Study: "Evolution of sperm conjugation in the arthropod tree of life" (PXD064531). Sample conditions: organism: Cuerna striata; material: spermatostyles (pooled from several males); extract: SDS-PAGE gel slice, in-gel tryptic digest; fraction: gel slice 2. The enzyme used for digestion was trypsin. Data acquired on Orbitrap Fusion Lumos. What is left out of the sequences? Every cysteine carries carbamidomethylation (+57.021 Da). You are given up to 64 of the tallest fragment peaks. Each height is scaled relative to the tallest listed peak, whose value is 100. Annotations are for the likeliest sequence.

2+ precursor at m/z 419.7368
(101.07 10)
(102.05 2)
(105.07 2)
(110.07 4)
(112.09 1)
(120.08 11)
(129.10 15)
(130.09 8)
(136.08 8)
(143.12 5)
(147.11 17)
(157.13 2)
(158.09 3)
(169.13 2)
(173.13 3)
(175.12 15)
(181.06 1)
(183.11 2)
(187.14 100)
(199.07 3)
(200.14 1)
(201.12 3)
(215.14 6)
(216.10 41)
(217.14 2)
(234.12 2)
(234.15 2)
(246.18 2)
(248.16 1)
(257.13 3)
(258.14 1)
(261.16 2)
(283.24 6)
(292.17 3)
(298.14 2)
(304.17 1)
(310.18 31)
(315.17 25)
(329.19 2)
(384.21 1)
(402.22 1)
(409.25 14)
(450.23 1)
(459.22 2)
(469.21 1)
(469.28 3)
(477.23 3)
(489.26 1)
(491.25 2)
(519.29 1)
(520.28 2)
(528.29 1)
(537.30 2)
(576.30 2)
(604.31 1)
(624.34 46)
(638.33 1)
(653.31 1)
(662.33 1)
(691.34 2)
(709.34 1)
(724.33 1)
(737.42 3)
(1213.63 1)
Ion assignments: {"y1 +K": 147.11, "y2 +Y": 310.18, "y3 +V": 409.25, "y4 +Q": 537.30, "y5 +S": 624.34, "y6 +I": 737.42, "b2 +TI": 215.14, "y1-H2O": 129.10, "y1-NH3": 130.09, "y2-H2O": 292.17, "y4-H2O": 519.29, "y4-NH3": 520.28, "a2": 187.14, "internal IS-CO": 173.13, "internal IS-H2O": 183.11, "internal IS": 201.12, "internal SQ": 216.10, "internal SQV": 315.17, "imm Y": 136.08}
Ranking:
1) TISQVYK - almost certain, 99%
Modified residues: none
Monoisotopic mass: 837.4596 Da
Error: -0.7 ppm
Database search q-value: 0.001